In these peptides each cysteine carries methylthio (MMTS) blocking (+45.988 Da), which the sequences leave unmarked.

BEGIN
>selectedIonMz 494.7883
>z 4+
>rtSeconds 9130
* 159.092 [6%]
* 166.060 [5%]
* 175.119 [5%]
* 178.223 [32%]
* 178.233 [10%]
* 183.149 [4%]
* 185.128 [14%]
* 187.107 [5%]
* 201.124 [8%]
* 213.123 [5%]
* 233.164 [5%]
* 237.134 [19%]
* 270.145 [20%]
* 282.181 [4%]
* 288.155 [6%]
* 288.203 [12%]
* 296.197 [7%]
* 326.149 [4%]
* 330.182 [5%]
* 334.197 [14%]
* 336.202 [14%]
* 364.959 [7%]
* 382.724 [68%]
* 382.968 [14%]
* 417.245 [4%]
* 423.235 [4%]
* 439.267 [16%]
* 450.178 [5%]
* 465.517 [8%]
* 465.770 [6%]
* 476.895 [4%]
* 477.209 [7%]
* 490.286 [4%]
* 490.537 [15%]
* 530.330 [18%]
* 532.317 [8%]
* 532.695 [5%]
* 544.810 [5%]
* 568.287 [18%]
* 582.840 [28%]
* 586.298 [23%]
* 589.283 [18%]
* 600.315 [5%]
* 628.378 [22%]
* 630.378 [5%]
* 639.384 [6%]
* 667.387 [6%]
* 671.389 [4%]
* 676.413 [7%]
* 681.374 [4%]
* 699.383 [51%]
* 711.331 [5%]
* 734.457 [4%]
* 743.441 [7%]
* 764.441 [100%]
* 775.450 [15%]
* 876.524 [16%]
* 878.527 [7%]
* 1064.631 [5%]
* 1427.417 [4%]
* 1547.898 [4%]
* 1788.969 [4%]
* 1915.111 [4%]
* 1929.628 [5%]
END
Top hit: VHVSYLLTSVLPHLELR
ID confidence: 0.99
Competing matches: n/a
Modifications: none
Formula: C92H150N24O24
Monoisotopic mass: 1975.1255 Da
Error: -0.7 ppm
Share of listed intensity explained: 61%
Taxon: Mus musculus
Assigned peaks: y1 175.119 | internal VS 187.107 | b2 237.134 | internal TSV-H2O 270.145 | internal TSV 288.155 | y2 288.203 | y5++ 334.197 | b3 336.202 | y6++ 382.724 | y3 417.245 | b4 423.235 | y7++ 439.267 | precursor-H2O++++ 490.286 | precursor-NH3++++ 490.537 | y4 530.330 | y9++ 532.317 | b5-H2O 568.287 | y10++ 582.840 | b5 586.298 | y11-H2O++ 630.378 | y11++ 639.384 | y5 667.387 | a6 671.389 | b6-H2O 681.374 | b6 699.383 | y6 764.441

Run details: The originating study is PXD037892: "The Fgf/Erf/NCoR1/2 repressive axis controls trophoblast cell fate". The sample analysed here came from Mus musculus. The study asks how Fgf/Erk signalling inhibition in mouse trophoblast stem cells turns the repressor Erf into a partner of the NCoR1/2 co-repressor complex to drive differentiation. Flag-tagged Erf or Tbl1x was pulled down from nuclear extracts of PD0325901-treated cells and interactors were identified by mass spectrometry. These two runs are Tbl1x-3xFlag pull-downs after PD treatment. Sample conditions: strain: TSGFP trophoblast stem cell line; material: trophoblast stem cells; genotype: Tbl1x-3xFlag overexpression; treatment: PD0325901; dose: 3 µM; extract: anti-FLAG co-immunoprecipitation of nuclear extract, on-bead digest; method: Orbitrap Fusion Lumos. Proteins were proteolysed with trypsin. The experiment used HCD for fragmentation.